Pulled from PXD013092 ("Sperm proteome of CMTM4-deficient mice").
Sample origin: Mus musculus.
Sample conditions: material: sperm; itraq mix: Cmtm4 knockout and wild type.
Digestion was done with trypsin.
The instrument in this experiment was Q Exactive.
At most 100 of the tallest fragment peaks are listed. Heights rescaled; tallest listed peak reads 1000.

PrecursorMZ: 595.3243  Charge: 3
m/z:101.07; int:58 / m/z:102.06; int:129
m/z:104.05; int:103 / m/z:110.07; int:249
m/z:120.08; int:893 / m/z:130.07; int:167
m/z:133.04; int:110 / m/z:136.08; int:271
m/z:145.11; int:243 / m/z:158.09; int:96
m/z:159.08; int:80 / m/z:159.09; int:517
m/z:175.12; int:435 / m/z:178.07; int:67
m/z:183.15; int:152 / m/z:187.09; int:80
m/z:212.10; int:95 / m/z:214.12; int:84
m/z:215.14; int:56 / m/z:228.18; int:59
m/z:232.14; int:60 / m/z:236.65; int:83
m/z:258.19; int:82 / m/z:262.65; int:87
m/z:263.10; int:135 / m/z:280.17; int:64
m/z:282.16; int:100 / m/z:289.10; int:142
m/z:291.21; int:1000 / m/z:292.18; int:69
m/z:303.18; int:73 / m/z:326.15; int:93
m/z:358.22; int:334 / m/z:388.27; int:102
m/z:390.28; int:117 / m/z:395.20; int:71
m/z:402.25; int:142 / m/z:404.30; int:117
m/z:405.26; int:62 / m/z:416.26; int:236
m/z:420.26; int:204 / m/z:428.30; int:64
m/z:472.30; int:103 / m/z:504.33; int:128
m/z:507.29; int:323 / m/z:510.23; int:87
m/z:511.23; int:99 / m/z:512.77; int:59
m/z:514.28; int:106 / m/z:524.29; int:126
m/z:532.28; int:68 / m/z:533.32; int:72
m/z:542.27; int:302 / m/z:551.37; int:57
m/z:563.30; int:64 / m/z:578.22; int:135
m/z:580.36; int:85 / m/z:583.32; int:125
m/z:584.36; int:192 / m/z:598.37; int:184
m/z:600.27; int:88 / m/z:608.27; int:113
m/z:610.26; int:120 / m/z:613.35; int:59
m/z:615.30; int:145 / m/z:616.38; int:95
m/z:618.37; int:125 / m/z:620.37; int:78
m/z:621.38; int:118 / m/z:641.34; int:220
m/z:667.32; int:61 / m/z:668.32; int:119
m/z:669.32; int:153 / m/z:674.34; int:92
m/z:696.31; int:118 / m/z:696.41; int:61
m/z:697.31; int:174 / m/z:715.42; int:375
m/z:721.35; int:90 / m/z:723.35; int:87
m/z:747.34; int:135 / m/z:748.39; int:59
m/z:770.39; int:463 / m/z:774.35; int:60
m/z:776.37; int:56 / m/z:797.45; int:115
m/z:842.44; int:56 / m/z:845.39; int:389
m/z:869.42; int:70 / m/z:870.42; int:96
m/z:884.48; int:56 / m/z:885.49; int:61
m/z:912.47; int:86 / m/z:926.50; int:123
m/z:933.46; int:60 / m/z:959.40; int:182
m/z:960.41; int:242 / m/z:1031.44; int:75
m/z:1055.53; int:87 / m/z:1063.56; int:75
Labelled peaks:
291.21	y1 +K[+144.1021]
390.28	y2 +V
504.33	y3 +N
618.37	y4 +N
715.42	y5 +P
232.14	b1 +[+144.1021]-S
395.20	b2 +Y
542.27	b3 +F
641.34	b4 +V
770.39	b5 +E
514.28	a3
613.35	a4
326.15	int. PNN
102.06	Imm-E
120.08	Imm-F
136.08	Imm-Y
159.09	Imm-W
145.11	whole tag
Rank 1: [+144.1021]-SYFVEWIPNNVK[+144.1021], probability 0.99
Formula: C80[13C]6H126N18[15N]2O21; Calculated mass: 1782.9548 Da; Error: -2.1 ppm; Share of listed intensity explained: 35%; Bonds covered: 10 of 11; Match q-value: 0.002; Precursor neutral mass: 1782.951 Da; Cleavage: one end was not made by the enzyme